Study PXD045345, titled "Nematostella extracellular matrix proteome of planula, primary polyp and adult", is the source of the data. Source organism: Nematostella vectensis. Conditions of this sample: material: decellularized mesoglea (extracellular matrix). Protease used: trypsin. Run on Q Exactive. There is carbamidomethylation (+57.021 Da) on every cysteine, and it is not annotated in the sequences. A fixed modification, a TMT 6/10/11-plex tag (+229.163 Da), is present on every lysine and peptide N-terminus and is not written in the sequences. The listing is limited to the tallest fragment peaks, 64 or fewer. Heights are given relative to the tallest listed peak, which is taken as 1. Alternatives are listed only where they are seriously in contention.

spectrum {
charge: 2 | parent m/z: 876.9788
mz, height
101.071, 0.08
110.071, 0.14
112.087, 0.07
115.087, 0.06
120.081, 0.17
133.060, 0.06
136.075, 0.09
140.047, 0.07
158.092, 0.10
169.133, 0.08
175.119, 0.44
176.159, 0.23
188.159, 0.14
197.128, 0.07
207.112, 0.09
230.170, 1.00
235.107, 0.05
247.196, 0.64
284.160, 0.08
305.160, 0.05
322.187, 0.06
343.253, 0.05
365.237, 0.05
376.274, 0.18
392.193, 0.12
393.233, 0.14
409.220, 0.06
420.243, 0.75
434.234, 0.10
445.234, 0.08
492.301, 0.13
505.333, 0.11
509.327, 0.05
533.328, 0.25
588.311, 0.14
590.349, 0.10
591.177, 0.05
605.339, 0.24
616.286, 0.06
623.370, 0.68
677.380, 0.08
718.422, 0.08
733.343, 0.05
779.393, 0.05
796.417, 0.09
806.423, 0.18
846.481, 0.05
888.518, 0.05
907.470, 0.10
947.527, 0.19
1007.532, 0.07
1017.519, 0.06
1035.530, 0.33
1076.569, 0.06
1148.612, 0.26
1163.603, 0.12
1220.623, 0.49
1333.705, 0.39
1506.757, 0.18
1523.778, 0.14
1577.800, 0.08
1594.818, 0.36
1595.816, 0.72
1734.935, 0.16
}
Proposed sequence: W[Trp->Kynurenin]LGSETQLPVSFR (0.90)
Chemical formula: C77[13C]4H126N19[15N]O23
Share of listed intensity explained: 58%
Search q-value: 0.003
Protein match: U5 small nuclear ribonucleoprotein 200 kDa helicase (NEMVEDRAFT_v1g158557, A7RH22)
Organism: Nematostella vectensis
Order not fixed by the main ion series: P9-V10
Assignments: 101.071 = Imm-Q; 112.087 = Imm-R-NH3; 120.081 = Imm-F; 158.092 = y1-NH3; 169.133 = PV-CO internal; 175.119 = y1; 197.128 = PV internal; 207.112 = SF-CO internal; 230.170 = intact tag; 235.107 = SF internal; 284.160 = PVS internal; 305.160 = y2-NH3; 322.187 = y2; 392.193 = y3-NH3; 409.220 = y3; 420.243 = b1; 505.333 = a2; 533.328 = b2; 588.311 = y5-NH3; 590.349 = b3; 605.339 = y5; 677.380 = b4; 718.422 = y6; 806.423 = b5; 846.481 = y7; 907.470 = b6; 947.527 = y8; 1007.532 = a7; 1017.519 = b7-H2O; 1035.530 = b7; 1076.569 = y9; 1148.612 = b8; 1163.603 = y10; 1220.623 = y11; 1333.705 = y12